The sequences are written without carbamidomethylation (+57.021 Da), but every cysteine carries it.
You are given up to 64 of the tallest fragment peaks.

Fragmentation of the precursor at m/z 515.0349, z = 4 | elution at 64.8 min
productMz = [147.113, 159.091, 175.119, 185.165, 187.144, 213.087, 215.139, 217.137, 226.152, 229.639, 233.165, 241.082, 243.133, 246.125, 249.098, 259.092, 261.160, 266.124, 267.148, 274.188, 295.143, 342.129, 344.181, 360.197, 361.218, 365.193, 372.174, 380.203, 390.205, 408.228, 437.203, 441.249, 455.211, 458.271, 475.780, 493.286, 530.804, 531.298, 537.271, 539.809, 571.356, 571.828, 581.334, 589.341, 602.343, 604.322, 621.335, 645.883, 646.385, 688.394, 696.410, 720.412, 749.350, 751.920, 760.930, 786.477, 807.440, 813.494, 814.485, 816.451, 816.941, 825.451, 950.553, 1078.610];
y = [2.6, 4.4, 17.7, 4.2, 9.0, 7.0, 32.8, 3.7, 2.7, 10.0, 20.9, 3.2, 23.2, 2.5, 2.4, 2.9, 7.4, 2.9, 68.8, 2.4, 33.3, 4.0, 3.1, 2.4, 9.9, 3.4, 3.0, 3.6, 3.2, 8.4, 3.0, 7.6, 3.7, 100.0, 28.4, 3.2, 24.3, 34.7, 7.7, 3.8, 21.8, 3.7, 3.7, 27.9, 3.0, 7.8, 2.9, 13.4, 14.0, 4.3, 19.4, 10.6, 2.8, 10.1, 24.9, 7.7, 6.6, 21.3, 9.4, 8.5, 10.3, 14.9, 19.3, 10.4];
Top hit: FFLEETLVQHK[GG]LPSVR
Confidence: very strong, 99%
Mods: a diglycine remnant of ubiquitin on K11
Calculated mass: 2056.1106 Da
Backbone bonds with an ion: 14 of 15
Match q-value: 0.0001
From protein: Opioid growth factor receptor (Ogfr, Q99PG2)
Observed mass: 2056.110 Da
Labelled peaks:
| m/z | ion |
|---|---|
| 175.12 | y1+ |
| 187.14 | int TL-CO |
| 215.14 | int TL |
| 229.64 | y4++ |
| 233.17 | int FL-CO |
| 241.08 | int EE-H2O |
| 243.13 | int LE |
| 259.09 | int EE |
| 261.16 | int FL |
| 266.12 | int QH |
| 267.15 | a2+ |
| 274.19 | y2+ |
| 295.14 | b2+ |
| 344.18 | int ETL |
| 361.22 | y3+ |
| 365.19 | int VQH |
| 372.17 | int LEE |
| 380.20 | int HK[GG] |
| 390.21 | int FLE |
| 408.23 | b3+ |
| 441.25 | y4-NH3+ |
| 458.27 | y4+ |
| 475.78 | y7++ |
| 493.29 | int HK[GG]L |
| 530.80 | y8-H2O++ |
| 531.30 | y8-NH3++ |
| 537.27 | b4+ |
| 539.81 | y8++ |
| 571.36 | y5+ |
| 589.34 | y9++ |
| 645.88 | y10++ |
| 646.39 | y10++ isotope |
| 696.41 | y11++ |
| 749.35 | b6-H2O+ |
| 751.92 | y12-H2O++ |
| 760.93 | y12++ |
| 813.49 | y6+ |
| 816.45 | y13-H2O++ |
| 816.94 | y13-NH3++ |
| 825.45 | y13++ |
| 950.55 | y7+ |
| 1078.61 | y8+ |

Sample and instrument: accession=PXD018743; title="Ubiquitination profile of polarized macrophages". The sample analysed here came from Mus musculus. Sample details: material: macrophages; treatment: lipopolysaccharide; extract: K-ε-GG ubiquitin remnant peptide enrichment. The proteins were cleaved with trypsin. Measured on Q Exactive (HCD).